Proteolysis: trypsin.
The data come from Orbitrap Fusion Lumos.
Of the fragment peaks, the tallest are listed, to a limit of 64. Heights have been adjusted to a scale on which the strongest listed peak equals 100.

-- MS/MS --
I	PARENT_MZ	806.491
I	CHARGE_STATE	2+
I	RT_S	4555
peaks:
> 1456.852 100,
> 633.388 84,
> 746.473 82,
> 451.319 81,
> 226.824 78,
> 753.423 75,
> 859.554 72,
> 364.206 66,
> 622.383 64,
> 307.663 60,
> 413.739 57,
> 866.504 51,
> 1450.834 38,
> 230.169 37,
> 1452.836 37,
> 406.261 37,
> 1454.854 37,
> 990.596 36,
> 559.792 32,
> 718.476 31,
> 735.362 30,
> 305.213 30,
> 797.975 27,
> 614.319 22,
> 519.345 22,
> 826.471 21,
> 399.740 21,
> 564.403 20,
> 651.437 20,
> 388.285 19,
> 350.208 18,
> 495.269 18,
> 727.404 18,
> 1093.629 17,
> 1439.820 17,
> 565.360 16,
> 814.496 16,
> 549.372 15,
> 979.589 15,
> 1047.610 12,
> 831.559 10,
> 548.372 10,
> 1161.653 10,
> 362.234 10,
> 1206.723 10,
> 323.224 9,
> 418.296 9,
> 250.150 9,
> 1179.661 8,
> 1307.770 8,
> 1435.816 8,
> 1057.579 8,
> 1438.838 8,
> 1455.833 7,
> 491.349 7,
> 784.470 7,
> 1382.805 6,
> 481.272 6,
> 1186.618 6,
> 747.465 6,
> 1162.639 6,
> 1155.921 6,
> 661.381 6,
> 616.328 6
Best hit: (tmtpro)-TLNIIMGNK(tmtpro)
Confidence: confident
Molecular formula: C59[13C]14H128N14[15N]4O19S
Calculated mass: 1610.9675 Da
Bond coverage: 8 of 8
Peak labels: 305.21 (whole tag) | 406.26 (b1) | 451.32 (y1) | 491.35 (a2) | 519.35 (b2) | 565.36 (y2) | 622.38 (y3) | 633.39 (b3) | 718.48 (a4) | 746.47 (b4) | 753.42 (y4) | 797.98 (p-NH3^2) | 831.56 (a5) | 859.55 (b5) | 866.50 (y5) | 979.59 (y6) | 990.60 (b6) | 1047.61 (b7) | 1093.63 (y7) | 1161.65 (b8) | 1206.72 (y8)